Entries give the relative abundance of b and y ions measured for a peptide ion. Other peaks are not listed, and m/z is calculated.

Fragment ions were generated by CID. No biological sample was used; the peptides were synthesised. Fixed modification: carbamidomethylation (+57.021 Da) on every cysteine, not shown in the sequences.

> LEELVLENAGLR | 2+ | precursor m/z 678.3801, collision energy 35
243.134	12	b2
288.203	8	y2
345.224	15	y3
372.177	16	b3
416.262	11	y4
485.261	21	b4
530.305	31	y5
557.317	12	y10^2
584.329	51	b5
659.347	58	y6
697.413	23	b6
772.431	100	y7
826.456	20	b7
871.500	38	y8
940.499	5	b8
984.584	12	y9
1011.536	13	b9
1068.557	8	b10
1113.626	13	y10
1181.641	8	b11

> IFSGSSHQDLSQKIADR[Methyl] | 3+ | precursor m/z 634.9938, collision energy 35
189.135	3	y1
261.160	8	b2
308.692	1	y5^2
348.192	2	b3
372.722	1	y6^2
375.199	5	y3
405.213	2	b4
416.238	4	y7^2
472.780	32	y8^2
480.215	3	b9^2
488.283	11	y4
492.245	1	b5
530.293	4	y9^2
536.757	3	b10^2
579.277	3	b6
580.273	2	b11^2
594.323	8	y10^2
616.378	18	y5
644.302	1	b12^2
662.852	7	y11^2
706.368	8	y12^2
708.349	3	b13^2
716.336	2	b7
744.436	2	y6
749.884	8	y13^2
764.891	4	b14^2
778.395	22	y14^2
800.410	3	b15^2
821.911	100	y15^2
831.468	2	y7
844.395	2	b8
857.923	12	b16^2
895.445	23	y16^2
944.552	2	y8
959.422	19	b9
1072.506	2	b10

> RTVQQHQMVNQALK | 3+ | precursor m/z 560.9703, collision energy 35
230.150	1	y4^2
243.145	3	b4^2
258.156	14	b2
260.197	5	y2
331.234	6	y3
336.706	2	y6^2
357.224	5	b3
375.704	14	b6^2
402.226	3	y7^2
439.733	100	b7^2
459.293	6	y4
466.255	5	y8^2
485.283	10	b4
505.253	29	b8^2
534.785	27	y9^2
554.788	26	b9^2
573.336	9	y5
611.809	88	b10^2
613.342	54	b5
662.843	6	y11^2
672.404	24	y6
675.838	27	b11^2
711.357	70	b12^2
712.377	22	y12^2
750.401	27	b6
762.901	2	y13^2
767.899	30	b13^2
803.444	48	y7
878.459	12	b7
931.503	17	y8
1068.562	3	y9
1108.568	2	b9

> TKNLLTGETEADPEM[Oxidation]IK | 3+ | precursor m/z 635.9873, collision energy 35
260.197	6	y2
285.684	1	b5^2
317.167	27	y5^2
344.193	14	b3
374.681	15	y6^2
407.232	12	y3
410.199	6	y7^2
429.240	4	b8^2
457.277	19	b4
474.721	9	y8^2
479.764	13	b9^2
525.245	32	y9^2
536.275	6	y4
544.285	77	b10^2
570.361	93	b5
579.804	71	b11^2
589.766	4	y10^2
618.277	32	y11^2
633.328	1	y5
668.800	4	y12^2
671.409	20	b6
685.844	5	b13^2
725.343	5	y13^2
728.430	8	b7
748.355	100	y6
750.365	14	b14^2
781.885	14	y14^2
819.392	85	y7
823.883	15	b15^2
838.906	4	y15^2
857.473	32	b8
880.425	43	b16^2
902.953	3	y16^2
948.434	12	y8
958.520	11	b9
1049.482	3	y9
1087.563	5	b10
1158.600	2	b11
1273.627	7	b12

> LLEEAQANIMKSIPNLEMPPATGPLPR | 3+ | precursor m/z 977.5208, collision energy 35
385.256	1	y3
404.737	1	y8^2
453.264	18	y9^2
482.309	2	y4
485.261	1	b4
518.784	3	y10^2
539.330	6	y5
556.298	4	b5
621.332	2	b11^2
640.378	9	y6
664.848	4	b12^2
684.356	4	b6
696.869	2	y13^2
711.415	2	y7
721.390	7	b13^2
745.395	81	y14^2
755.393	6	b7
769.916	4	b14^2
801.937	4	y15^2
808.468	8	y8
826.937	3	b15^2
845.453	4	y16^2
869.436	6	b8
883.479	15	b16^2
905.520	100	y9
909.501	7	y17^2
948.001	21	b17^2
982.520	3	b9
1013.521	31	b18^2
1031.563	3	y19^2
1036.561	24	y10
1062.047	3	b19^2
1088.584	9	y20^2
1110.574	2	b20^2
1113.561	7	b10
1124.103	8	y21^2
1146.092	6	b21^2
1165.603	16	y11
1188.132	11	y22^2
1196.616	9	b22^2
1223.651	4	y23^2
1241.656	6	b11
1273.653	2	b24^2
1278.688	5	y12
1288.172	4	y24^2
1328.688	9	b12
1330.195	5	b25^2
1352.693	6	y25^2
1378.722	2	b26^2
1392.730	4	y13
1441.772	55	b13
1489.783	34	y14
1894.994	1	b17

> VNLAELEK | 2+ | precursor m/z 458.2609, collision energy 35
147.113	2	y1
214.119	46	b2
276.155	3	y2
327.203	21	b3
351.705	4	y6^2
389.239	8	y3
398.240	4	b4
408.727	3	y7^2
518.282	28	y4
527.282	2	b5
589.319	66	y5
640.366	1	b6
702.403	100	y6
769.409	3	b7
816.446	18	y7

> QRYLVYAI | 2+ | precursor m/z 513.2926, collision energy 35
203.139	11	y2
285.167	2	b2
366.202	21	y3
412.227	9	b6^2
448.230	100	b3
449.263	2	y7^2
465.271	6	y4
561.314	5	b4
660.383	34	b5
741.418	2	y6
823.446	24	b6
894.483	22	b7

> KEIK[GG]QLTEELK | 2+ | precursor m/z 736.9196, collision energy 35
258.145	9	b2
260.197	48	y2
310.169	2	y5^2
366.711	2	y6^2
371.229	51	b3
389.239	21	y3
427.758	5	b6^2
430.740	2	y7^2
478.282	2	b7^2
518.282	25	y4
542.803	13	b8^2
551.809	26	y8^2
607.325	45	b9^2
608.351	34	y9^2
613.367	46	b4
619.330	57	y5
663.867	92	b10^2
672.872	47	y10^2
732.414	4	y6
741.425	4	b5
854.509	35	b6
860.472	74	y7
955.557	21	b7
1084.600	42	b8
1102.610	53	y8
1213.642	100	b9
1215.694	60	y9
1326.726	64	b10
1344.737	53	y10

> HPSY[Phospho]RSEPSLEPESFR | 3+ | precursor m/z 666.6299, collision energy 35
235.119	16	b2
318.161	1	y5^2
404.661	1	b6^2
409.219	8	y3
469.182	12	b7^2
517.708	1	b8^2
531.267	10	y9^2
538.262	2	y4
561.224	2	b9^2
565.181	1	b4
595.788	1	y10^2
617.766	6	b10^2
635.315	34	y5
639.304	4	y11^2
682.288	10	b11^2
717.355	1	y12^2
764.357	7	y6
795.335	5	b13^2
838.869	6	y13^2
877.441	4	y7
882.385	65	y14^2
912.385	3	b15^2
930.912	100	y15^2
937.356	3	b7
964.473	2	y8
1061.526	22	y9